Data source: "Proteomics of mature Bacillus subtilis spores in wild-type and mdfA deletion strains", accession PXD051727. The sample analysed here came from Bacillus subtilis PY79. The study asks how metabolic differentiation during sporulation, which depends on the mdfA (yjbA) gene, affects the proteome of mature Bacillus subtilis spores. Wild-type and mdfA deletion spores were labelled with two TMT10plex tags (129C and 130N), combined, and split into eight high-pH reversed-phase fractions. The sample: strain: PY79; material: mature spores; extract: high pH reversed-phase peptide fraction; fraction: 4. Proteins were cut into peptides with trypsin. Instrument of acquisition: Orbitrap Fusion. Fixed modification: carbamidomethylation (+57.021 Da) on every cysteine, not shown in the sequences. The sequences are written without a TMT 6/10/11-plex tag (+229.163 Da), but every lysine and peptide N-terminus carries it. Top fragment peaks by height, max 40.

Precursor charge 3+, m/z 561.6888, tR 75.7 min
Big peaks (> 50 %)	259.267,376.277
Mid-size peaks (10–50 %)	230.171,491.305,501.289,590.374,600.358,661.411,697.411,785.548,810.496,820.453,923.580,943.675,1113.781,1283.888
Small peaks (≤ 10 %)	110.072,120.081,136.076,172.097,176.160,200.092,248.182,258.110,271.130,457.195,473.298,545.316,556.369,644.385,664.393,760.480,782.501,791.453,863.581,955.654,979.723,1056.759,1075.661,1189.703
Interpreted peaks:
m/z 376.277: y1
m/z 491.305: y2
m/z 590.374: y3
m/z 661.411: y4
m/z 760.480: y5
m/z 501.289: b3
m/z 600.358: b4
m/z 697.411: b5
m/z 810.496: b6
m/z 923.580: b7
m/z 644.385: y4-NH3
m/z 473.298: a3
m/z 782.501: a6
m/z 230.171: cleaved tag
Top hit: AAEVPIIVAVN(deam)K (confidence 0.99)
Mods: deamidation on N11
Chemical formula: C72[13C]8H137N15[15N]2O21
Mass error: +3.7 ppm
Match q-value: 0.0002
Protein: Translation initiation factor IF-2 (infB, P17889)
Organism: Bacillus subtilis
Measured neutral mass: 1682.045 Da
Residues whose order the peaks leave open: A1-E3